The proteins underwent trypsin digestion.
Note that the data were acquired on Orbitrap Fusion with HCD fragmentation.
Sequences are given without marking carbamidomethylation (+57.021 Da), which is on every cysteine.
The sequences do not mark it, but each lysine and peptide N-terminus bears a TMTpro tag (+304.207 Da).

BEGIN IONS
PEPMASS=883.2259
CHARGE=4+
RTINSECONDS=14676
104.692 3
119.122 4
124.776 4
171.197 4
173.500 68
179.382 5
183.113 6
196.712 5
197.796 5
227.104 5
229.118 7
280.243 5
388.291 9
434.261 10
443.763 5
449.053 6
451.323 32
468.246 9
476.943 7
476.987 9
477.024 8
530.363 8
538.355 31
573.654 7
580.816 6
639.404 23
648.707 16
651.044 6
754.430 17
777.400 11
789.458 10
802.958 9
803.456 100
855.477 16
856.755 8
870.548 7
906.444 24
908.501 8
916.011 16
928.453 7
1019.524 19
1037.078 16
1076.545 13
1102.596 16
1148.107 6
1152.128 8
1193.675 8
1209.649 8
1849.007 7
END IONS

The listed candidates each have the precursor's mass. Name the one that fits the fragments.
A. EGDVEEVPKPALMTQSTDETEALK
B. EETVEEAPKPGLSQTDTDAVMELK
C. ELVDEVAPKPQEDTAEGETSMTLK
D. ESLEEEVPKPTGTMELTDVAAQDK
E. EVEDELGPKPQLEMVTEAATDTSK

Option E. For the b and y ions, the match counts are 2 for A, 2 for B, 2 for C, 2 for D and 15 for E.

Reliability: 99%
Annotated peaks: 803.456 b9++, 451.323 y1+, 538.355 y2+, 906.444 b5+, 639.404 y3+, 1019.524 b6+, 754.430 y4+, 916.011 b11++, 855.477 y5+, 1037.078 b13++, 1102.596 b14++, 1076.545 b7+, 777.400 b4+, 434.261 b1+, 468.246 int PQLE, 530.363 int PK, 1152.128 b15++, 908.501 y6-H2O+, 229.118 int VE